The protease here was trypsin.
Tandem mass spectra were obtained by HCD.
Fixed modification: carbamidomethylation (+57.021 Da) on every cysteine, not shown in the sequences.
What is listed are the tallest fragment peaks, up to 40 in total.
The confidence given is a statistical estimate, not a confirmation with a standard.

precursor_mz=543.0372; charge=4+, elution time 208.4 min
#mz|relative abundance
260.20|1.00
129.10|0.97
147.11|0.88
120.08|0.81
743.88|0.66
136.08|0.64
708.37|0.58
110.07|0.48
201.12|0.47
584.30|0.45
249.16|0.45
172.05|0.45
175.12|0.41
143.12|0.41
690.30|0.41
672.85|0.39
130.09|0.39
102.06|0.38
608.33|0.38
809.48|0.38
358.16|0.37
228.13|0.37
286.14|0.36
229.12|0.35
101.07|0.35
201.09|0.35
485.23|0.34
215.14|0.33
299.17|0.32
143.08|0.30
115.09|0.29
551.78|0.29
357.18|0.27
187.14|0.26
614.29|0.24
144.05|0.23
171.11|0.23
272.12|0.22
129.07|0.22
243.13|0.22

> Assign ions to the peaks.
260.20 → y2+
129.10 → y1-H2O+
147.11 → y1+
743.88 → y13++
136.08 → imm Y
708.37 → y12++
110.07 → imm H
201.12 → internal DI-CO
584.30 → b6+
143.12 → internal AV-CO
672.85 → y11++
130.09 → y1-NH3+
102.06 → imm E
608.33 → y10++
228.13 → b2+
286.14 → internal AVD
229.12 → internal DI
101.07 → imm Q
201.09 → internal AE
215.14 → internal EL-CO
299.17 → b3+
143.08 → internal AA
115.09 → internal AA-CO
551.78 → y9++
357.18 → internal AVDA
171.11 → internal AV
272.12 → internal AAE
243.13 → internal EL

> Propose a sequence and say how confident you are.
VQAVDAVAAELAAERYHDIK, high